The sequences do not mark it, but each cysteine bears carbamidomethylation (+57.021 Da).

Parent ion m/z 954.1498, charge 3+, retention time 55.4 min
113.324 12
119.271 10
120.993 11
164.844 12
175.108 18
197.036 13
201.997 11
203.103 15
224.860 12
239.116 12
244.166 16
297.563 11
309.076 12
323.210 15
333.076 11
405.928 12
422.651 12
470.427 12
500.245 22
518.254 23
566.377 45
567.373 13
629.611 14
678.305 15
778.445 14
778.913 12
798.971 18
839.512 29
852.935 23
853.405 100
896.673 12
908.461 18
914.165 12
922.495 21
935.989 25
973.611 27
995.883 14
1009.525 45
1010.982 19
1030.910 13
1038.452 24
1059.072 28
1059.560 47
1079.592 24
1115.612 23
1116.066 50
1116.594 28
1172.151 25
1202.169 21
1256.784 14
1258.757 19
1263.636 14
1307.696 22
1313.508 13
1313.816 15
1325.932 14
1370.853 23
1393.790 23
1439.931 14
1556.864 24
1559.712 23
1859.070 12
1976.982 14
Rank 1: TTSDLLLVMSNLYSLNAGSLTM(ox)SEKR
Match probability: 35%
Also possible: TTSDLLLVM(ox)SNLYSLNAGSLTMSEKR 25%
Localization is not certain.
Peak identities (best match): 175.11 a2, 203.10 b2, 518.25 b5

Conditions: Sample origin: Homo sapiens. The peptides come from proteins digested with trypsin. Fragmentation used: HCD.